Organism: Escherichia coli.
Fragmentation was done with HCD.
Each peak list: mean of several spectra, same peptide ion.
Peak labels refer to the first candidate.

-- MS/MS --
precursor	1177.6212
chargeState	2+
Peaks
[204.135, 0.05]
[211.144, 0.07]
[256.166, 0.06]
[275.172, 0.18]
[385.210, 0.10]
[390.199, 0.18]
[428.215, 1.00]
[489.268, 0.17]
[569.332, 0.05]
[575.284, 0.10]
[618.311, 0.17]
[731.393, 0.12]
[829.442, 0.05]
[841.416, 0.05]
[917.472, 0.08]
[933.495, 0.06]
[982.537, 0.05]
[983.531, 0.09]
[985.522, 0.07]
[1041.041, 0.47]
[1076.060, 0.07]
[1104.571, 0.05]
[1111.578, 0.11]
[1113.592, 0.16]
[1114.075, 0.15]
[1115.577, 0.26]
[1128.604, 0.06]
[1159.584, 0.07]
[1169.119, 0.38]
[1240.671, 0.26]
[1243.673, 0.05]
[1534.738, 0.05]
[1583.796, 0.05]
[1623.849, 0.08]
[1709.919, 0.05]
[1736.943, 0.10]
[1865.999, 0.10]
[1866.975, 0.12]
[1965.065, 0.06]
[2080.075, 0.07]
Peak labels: y2 at 204.135; y3 at 275.172; y4 at 390.199; y5 at 489.268; y6 at 618.311; y7 at 731.393; y8 at 917.472; y10 at 1115.577; y11 at 1243.673; y17++ at 985.522; b3 at 256.166; b4 at 385.210; b6 at 569.332; b9 at 982.537; b10 at 1111.578; b14 at 1623.849; b15 at 1736.943; b16++ at 933.495; b17 at 1965.065; b18 at 2080.075; b19++ at 1076.060; b20++ at 1104.571; y18-H2O++ at 1041.041; precursor-NH3++ at 1169.119
Top hit: AALELAEQREKPTWLEVDAGK
Reliability: secure, 99%
Formula: C104H168N28O34
Explained intensity: 55%
Bond coverage: 14 of 20
Organism: Escherichia coli
Order not fixed by the main ion series: A1-L3, L5-A6, E7-R9, P12-T13